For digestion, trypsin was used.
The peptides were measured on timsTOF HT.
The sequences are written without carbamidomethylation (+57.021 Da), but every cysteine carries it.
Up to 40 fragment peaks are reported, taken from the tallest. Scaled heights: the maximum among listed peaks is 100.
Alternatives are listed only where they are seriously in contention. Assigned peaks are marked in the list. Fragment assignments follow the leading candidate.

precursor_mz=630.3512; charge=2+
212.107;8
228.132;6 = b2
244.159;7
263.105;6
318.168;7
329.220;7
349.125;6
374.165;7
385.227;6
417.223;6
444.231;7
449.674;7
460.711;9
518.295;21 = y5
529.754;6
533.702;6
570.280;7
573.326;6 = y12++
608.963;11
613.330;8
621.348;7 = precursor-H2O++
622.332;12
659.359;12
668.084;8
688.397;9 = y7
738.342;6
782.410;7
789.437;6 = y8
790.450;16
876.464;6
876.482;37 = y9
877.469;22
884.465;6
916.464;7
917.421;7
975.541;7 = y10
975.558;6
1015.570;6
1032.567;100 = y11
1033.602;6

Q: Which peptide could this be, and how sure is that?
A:
- NIGVSTAVSIGNK (firm)

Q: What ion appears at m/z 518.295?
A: That peak, m/z 518.295, is y5: the last 5 residues (SIGNK), charge 1+.

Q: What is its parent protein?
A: Acetate--CoA ligase [ADP-forming] II subunit alpha (NEF87_004163, A0ABY6HWH2), residues 188 to 200.